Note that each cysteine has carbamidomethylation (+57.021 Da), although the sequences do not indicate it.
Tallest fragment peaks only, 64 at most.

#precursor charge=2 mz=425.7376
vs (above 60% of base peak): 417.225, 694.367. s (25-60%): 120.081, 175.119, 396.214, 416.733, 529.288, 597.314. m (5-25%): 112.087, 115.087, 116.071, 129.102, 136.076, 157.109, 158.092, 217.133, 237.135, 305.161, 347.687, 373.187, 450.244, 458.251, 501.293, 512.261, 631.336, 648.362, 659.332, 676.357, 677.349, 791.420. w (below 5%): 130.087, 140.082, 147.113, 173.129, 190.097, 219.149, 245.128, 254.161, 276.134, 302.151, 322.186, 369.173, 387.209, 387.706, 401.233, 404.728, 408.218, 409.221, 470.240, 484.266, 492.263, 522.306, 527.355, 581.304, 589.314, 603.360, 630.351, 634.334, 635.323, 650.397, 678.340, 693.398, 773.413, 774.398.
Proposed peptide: RPFGAFR
Confidence: very high
PTMs: none | Calculated mass: 849.4610 Da | Precursor mass error: -0.4 ppm | Cleavages seen: 6 of 6 | Order not fixed by the main ion series: none
Ion assignments:
ion	m/z
parent-NH3 2+	417.225
y6	694.367
y1	175.119
F immonium	120.081
b5	529.288
parent-H2O 2+	416.733
y5	597.314
y1-H2O	157.109
a6	648.362
y6 2+	347.687
b6	676.357
R-NH3 immonium	112.087
y1-NH3	158.092
y4	450.244
a5	501.293
b5-NH3	512.261
y2-NH3	305.161
b2-NH3	237.135
int. PF-CO	217.133
b4	458.251
b6-NH3	659.332
int. PFGA	373.187
b2	254.161
int. PF	245.128
int. FGA	276.134
int. PFG	302.151
y2	322.186
b3	401.233

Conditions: Sample details: run type: standard. The experiment used HCD for fragmentation. Material: synthetic peptides.